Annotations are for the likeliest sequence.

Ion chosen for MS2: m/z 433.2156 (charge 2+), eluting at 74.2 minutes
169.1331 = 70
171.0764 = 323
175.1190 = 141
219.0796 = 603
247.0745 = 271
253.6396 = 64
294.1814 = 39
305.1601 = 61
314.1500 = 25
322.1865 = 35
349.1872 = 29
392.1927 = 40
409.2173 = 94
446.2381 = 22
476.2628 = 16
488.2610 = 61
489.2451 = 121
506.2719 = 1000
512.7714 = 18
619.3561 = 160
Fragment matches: y1 +R = 175.1190; y2 +F = 322.1865; y3 +S = 409.2173; y4 +P = 506.2719; y4++ = 253.6396; y5 +I = 619.3561; b2 +DM = 247.0745; y2-NH3 = 305.1601; y3-NH3 = 392.1927; y4-H2O = 488.2610; y4-NH3 = 489.2451; a2 = 219.0796
Potential peptides: {"DMIPSFR": "50%", "DMLPSFR": "50%"}

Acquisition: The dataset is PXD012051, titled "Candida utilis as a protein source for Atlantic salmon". The sample analysed here came from Salmo salar. Experimental condition: material: blood plasma. The protein sample was treated with trypsin for digestion. For these measurements the instrument was Q Exactive.